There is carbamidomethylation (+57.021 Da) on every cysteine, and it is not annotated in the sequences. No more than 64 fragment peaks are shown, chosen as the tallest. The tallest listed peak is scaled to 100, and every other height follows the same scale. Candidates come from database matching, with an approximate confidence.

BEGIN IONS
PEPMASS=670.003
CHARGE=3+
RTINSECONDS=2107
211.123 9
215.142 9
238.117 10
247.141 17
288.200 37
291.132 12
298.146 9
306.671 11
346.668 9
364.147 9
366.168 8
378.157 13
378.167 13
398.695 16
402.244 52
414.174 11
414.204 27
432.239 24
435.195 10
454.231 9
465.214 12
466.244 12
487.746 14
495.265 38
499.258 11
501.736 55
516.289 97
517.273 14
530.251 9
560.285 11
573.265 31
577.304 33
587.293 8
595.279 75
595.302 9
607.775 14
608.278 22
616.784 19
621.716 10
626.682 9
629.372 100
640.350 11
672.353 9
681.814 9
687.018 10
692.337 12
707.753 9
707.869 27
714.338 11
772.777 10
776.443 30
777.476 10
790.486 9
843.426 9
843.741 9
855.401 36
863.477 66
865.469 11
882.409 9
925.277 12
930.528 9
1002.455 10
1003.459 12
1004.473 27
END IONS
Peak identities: 288.200 (y(2) +LR), 402.244 (y(3) +N), 516.289 (y(4) +N), 629.372 (y(5) +I), 776.443 (y(6) +F), 863.477 (y(7) +S), 432.239 (y(7) 2+), 577.304 (y(9) 2+ +FE[Methyl]), 466.244 (b(4)), 595.279 (b(5) +E), 298.146 (b(5) 2+), 692.337 (b(6) +P), 346.668 (b(6) 2+), 855.401 (b(7) +Y), 1002.455 (b(8) +F), 501.736 (b(8) 2+), 573.265 (b(9) 2+ +E[Methyl]), 616.784 (b(10) 2+ +S), 499.258 (y(4)-NH3), 306.671 (y(5)-NH3 2+), 495.265 (y(8)-NH3 2+), 607.775 (b(10)-H2O 2+), 608.278 (b(10)-NH3 2+), 681.814 (b(11)-NH3 2+), 211.123 (a(2)), 291.132 (internal FE[Methyl]), 378.167 (internal FE[Methyl]S), 454.231 (internal NLEP), 1003.459 (b(8) iso1)
Possible identities:
#1 THNLEPYFE[Methyl]SFINNLR (prob. 90%)
Modifications: methylation on E9
Molecular formula: C92H134N24O27
Explained intensity: 68%
Precursor neutral mass: 2006.987 Da
Stretches of unproven order: T1-L4, L15-R16

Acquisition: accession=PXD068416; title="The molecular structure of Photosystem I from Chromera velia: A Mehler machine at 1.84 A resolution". Organism of origin: Chromera velia. Sample conditions: extract: in-gel tryptic digest. Enzyme used for proteolysis: trypsin. Tandem mass spectra were obtained on timsTOF SCP.